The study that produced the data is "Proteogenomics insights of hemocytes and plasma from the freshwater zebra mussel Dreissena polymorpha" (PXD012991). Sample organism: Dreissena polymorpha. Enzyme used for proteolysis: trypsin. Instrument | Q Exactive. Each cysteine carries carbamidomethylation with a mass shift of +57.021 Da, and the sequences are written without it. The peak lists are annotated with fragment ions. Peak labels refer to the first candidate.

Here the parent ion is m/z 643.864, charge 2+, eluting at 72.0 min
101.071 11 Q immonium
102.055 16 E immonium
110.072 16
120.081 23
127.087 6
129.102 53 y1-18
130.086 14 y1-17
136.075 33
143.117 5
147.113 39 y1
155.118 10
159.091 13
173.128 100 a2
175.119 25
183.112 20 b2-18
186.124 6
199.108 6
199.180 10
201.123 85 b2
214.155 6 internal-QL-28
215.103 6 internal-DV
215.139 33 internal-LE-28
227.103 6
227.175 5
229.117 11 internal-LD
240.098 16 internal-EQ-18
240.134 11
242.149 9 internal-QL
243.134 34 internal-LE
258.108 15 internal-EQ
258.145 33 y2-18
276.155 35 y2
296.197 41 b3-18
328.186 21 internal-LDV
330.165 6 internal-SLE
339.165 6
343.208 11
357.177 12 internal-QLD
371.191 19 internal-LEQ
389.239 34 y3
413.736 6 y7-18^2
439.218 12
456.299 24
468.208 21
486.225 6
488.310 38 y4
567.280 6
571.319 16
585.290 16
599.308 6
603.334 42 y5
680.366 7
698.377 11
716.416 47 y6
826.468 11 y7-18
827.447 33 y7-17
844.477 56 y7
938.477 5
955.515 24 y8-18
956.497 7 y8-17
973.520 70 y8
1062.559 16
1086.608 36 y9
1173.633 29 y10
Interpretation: LSLEQLDVIEK [0.99]
Mods: none; Chemical formula: C57H99N13O20; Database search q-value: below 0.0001; From protein: Dipeptidase (DPMN_063749, A0A9D4CC18); Precursor neutral mass: 1285.713 Da